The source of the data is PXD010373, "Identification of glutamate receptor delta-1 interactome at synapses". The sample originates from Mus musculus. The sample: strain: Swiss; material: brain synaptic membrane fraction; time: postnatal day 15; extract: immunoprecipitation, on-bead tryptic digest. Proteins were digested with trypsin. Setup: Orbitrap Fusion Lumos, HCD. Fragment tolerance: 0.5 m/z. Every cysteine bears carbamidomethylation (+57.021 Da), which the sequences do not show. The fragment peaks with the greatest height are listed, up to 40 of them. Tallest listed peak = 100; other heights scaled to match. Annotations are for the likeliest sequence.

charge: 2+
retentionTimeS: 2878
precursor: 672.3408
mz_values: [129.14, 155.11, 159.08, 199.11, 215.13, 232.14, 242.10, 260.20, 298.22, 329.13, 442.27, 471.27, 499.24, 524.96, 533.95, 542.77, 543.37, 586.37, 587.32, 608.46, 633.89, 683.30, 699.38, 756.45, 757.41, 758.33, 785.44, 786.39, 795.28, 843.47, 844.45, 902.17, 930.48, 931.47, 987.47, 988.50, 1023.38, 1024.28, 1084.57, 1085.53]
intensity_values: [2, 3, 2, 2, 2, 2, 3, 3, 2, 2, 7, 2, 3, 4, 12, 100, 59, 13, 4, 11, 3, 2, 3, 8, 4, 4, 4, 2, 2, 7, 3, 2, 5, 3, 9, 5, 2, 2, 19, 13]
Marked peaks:
| m/z | ion |
|---|---|
| 442.27 | y4 |
| 586.37 | y6 |
| 699.38 | y7 |
| 756.45 | y8 |
| 843.47 | y9 |
| 930.48 | y10 |
| 987.47 | y11 |
| 1084.57 | y12 |
| 542.77 | y12^2 |
| 608.46 | y13^2 |
| 129.14 | b2 |
| 260.20 | b3 |
| 758.33 | b9 |
| 215.13 | y2-NH3 |
| 533.95 | y12-H2O^2 |
| 242.10 | b3-H2O |
| 329.13 | a4 |
| 587.32 | y6+i |
| 757.41 | y8+i |
| 844.45 | y9+i |
| 931.47 | y10+i |
| 988.50 | y11+i |
| 1085.53 | y12+i |
Match: AGMPGSSGLGSPLGR
Assignment confidence: almost certain
Mass error: +0.5 ppm
Explained intensity: 71%
Cleavages seen: 9 of 14
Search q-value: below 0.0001
From protein: Bridge-like lipid transfer protein family member 1 (Bltp1, A2AAE1)
Taxon: Mus musculus
Residues the ladder does not order: A1-G2, G10-S11, P12-R15